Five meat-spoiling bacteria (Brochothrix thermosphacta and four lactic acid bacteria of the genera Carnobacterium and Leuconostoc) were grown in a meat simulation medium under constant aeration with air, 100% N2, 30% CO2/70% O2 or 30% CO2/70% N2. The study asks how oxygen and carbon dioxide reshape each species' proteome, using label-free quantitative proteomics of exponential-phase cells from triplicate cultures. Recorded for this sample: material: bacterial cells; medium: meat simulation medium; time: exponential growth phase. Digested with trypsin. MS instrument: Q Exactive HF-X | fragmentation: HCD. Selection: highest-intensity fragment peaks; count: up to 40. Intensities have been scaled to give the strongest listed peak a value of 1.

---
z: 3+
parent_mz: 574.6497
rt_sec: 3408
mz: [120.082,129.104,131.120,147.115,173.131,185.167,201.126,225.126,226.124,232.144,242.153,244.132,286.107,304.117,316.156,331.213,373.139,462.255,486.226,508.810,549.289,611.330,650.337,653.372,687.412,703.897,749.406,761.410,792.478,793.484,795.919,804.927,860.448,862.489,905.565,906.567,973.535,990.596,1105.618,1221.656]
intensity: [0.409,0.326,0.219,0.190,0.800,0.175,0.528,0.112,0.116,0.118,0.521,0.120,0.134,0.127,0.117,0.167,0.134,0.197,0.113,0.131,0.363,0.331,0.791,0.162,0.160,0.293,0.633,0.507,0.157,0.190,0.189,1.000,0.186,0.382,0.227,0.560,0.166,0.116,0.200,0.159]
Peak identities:
a2: 173.131
b2: 201.126
y2: 232.144
internal-DK: 244.132
internal-SDT-18: 286.107
internal-SDT: 304.117
b3: 316.156
y3: 331.213
y4: 462.255
b5-18: 486.226
y5: 549.289
y6: 650.337
y12(2+): 653.372
y13(2+): 703.897
y7: 749.406
y14(2+): 761.410
y15-18(2+): 795.919
y15(2+): 804.927
b8: 860.448
y8: 862.489
b9: 973.535
y9: 990.596
y10: 1105.618
Candidate peptides:
1. ISDTSIDKIVTSMVGR - 99%
Elemental formula: C72H128N20O26S | Precursor error: +14.1 ppm | Matched intensity: 64% | From protein: Sugar ABC transporter ATP-binding protein (KII88_04180, A0AB35FYN0) | Measured neutral mass: 1720.927 Da